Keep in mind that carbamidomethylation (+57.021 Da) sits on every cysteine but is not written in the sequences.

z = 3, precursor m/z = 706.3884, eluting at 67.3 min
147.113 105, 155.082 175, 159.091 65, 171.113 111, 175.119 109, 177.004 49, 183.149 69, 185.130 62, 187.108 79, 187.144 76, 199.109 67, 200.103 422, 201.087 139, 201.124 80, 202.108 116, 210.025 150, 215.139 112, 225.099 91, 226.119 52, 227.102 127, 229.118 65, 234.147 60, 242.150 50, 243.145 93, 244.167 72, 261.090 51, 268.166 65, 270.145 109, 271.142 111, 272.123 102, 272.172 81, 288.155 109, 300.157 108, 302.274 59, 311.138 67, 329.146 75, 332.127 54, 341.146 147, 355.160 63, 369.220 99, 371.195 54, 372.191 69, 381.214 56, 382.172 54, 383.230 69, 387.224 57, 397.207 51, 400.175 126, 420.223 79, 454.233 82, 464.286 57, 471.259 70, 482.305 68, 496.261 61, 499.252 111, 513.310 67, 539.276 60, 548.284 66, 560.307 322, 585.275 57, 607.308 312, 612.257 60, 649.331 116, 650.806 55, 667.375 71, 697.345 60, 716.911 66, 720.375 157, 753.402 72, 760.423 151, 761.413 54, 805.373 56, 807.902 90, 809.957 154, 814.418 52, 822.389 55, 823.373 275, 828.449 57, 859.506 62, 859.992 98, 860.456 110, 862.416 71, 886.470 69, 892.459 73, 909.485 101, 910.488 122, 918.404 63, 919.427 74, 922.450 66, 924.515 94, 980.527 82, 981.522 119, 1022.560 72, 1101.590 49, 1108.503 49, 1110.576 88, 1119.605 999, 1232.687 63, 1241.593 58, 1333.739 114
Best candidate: AGAAEVVSVTIPSSKLPEFSK
Probability correct: 0.99
Modifications: none; Elemental formula: C95H157N23O31; Theoretical neutral mass: 2116.1416 Da; Share of listed intensity explained: 41%; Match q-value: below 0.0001; Protein: Peptide-methionine (S)-S-oxide reductase (Esi_0004_0262, D8LMK2); Residues: 146-166; Taxon: Ectocarpus siliculosus; Order not fixed by the main ion series: A1-A3, E5-V6, S13-L16, P17-E18
Fragment ions:
ion	m/z
y1	147.113
y2	234.147
y3	381.214
y5	607.308
y9	1022.560
y10	1119.605
y10(2+)	560.307
y11	1232.687
y12	1333.739
y12(2+)	667.375
y13(2+)	716.911
y14(2+)	760.423
y15(2+)	809.957
b3	200.103
b4	271.142
b6	499.252
y10-H2O	1101.590
b5-H2O	382.172
b18-NH3(2+)	860.456
a4	243.145
a6	471.259
internal SVT-H2O	270.145
internal AAE	272.123
internal SVT	288.155
internal AEV	300.157
internal GAAE	329.146
internal AAEV	371.195
internal VSVT	387.224

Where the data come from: The origin of the sample is Ectocarpus siliculosus. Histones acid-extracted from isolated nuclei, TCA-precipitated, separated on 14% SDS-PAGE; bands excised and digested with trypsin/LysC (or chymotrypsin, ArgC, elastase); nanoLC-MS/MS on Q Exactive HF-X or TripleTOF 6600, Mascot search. Sample conditions: strain: Ec32; material: histones from isolated nuclei; extract: acid-extracted histones, SDS-PAGE gel band, protease digest. The digesting enzyme was trypsin. The fragmentation method was HCD, and the measurements were made on Q Exactive HF-X.